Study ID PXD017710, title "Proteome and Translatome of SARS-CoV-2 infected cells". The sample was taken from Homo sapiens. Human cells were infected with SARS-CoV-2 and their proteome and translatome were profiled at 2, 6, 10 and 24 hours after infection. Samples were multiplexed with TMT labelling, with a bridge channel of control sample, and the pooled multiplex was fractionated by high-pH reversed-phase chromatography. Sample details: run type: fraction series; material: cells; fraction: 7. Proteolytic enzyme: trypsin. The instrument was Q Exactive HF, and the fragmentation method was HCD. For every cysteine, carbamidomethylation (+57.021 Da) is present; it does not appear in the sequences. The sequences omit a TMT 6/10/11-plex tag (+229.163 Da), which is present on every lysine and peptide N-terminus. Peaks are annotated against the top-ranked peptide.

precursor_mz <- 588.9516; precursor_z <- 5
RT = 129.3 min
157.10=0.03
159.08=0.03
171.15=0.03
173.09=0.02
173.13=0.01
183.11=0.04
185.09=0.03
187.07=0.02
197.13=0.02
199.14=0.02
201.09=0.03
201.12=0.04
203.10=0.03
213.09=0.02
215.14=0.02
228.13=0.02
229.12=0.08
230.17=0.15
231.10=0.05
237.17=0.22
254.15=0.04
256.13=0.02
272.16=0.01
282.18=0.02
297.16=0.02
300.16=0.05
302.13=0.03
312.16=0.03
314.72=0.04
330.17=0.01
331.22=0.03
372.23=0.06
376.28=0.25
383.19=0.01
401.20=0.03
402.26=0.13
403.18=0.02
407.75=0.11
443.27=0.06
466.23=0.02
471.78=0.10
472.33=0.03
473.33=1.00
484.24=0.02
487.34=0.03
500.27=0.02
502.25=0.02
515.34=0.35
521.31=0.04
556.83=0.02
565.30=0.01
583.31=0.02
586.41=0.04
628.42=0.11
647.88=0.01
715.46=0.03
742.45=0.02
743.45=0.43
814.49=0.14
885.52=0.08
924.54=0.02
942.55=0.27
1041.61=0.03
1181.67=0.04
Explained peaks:
  473.33 y2
  743.45 b5
  515.34 b3
  942.55 b8
  376.28 y1
  237.17 y2++
  230.17 whole tag
  814.49 b6
  402.26 b2
  628.42 b4
  229.12 int. LD
  885.52 b7
  231.10 int. TE
  300.16 int. LDA
  183.11 int. SL-H2O
  201.12 int. SL
  586.41 y3
  254.15 int. ASL-H2O
  1181.67 b11-H2O
  331.22 b1
  157.10 int. GV
  201.09 int. AE
  159.08 int. AS
  312.16 int. VTE-H2O
  487.34 a3
  401.20 int. TAEV
  302.13 int. TAE
  171.15 int. VV-CO
  715.46 y4
  1041.61 b9
  185.09 int. TT-H2O
  203.10 int. TT
  199.14 int. VV
  924.54 b8-H2O
  403.18 int. TTAE
  213.09 int. TE-H2O
  173.09 int. TA
  215.14 int. LT
  228.13 int. AGV
  187.07 int. DA
  197.13 int. LT-H2O
  330.17 int. VTE
  173.13 int. SL-CO
  272.16 int. ASL
What it could be:
1) TALLDAAGVASLLTTAEVVVTEIPK (very strong, 99%)
Mods: only the fixed ones | Elemental formula: C127[13C]8H232N28[15N]2O41 | Theoretical neutral mass: 2939.7200 Da | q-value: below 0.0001 | Species: Homo sapiens